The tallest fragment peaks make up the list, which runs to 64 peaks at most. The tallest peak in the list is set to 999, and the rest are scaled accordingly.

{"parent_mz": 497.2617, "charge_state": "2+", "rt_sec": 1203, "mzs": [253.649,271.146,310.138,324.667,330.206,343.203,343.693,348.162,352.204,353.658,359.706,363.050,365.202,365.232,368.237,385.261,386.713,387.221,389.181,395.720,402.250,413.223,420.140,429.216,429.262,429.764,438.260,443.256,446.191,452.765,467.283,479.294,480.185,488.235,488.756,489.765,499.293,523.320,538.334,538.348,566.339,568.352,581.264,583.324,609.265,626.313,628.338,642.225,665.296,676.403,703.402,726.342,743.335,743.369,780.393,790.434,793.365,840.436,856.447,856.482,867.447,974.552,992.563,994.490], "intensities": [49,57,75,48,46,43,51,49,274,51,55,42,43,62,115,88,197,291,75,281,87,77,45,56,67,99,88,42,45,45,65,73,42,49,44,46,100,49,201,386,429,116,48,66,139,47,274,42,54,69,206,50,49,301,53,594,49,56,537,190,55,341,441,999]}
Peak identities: 385.261 = y3; 499.293 = y4; 628.338 = y5; 743.369 = y6; 856.447 = y7; 609.265 = b5; 353.658 = b6++; 726.342 = y6-NH3; 348.162 = b3-H2O; 581.264 = a5
Match: HLDENPLR (almost certain, 99%)
Theoretical neutral mass: 992.5039 Da
Cleavages seen: 6 of 7
Source protein: Phospholipase D (CCNA_00556, A0A0H3C739)
Position in protein: 169-176
Organism: Caulobacter vibrioides
Neutral mass: 992.509 Da
Residues the ladder does not order: L7-R8

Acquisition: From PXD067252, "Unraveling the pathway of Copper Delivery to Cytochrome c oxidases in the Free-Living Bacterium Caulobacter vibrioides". Organism: Caulobacter vibrioides NA1000. Sample details: strain: NA1000; material: whole cells. Cleavage enzyme: trypsin. Instrument | timsTOF Pro.